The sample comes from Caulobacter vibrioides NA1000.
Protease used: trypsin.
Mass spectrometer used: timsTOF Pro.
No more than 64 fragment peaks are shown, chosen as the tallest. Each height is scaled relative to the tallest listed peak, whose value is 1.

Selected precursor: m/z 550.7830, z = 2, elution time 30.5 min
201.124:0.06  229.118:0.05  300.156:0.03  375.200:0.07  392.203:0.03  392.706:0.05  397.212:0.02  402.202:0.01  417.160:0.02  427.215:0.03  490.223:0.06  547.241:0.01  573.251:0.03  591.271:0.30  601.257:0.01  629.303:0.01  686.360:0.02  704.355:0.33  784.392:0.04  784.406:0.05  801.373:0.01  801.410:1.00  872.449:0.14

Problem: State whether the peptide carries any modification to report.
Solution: Negative.

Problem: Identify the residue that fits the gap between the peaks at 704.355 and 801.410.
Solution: Taking the difference yields 97.055, in agreement with proline (P), residue mass 97.053.

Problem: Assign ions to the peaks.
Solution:
  201.124 a2
  229.118 b2
  300.156 b3
  375.200 y3
  392.203 y7-H2O++
  397.212 b4
  417.160 int TDAE
  490.223 y4
  591.271 y5
  704.355 y6
  784.392 y7-NH3
  801.410 y7
  872.449 y8

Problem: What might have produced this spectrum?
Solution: DLAPLTDAER
Chance of being right: 0.99

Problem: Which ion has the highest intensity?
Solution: The annotation at m/z 801.410 is y7, which stands for the last 7 residues (PLTDAER), charge 1+.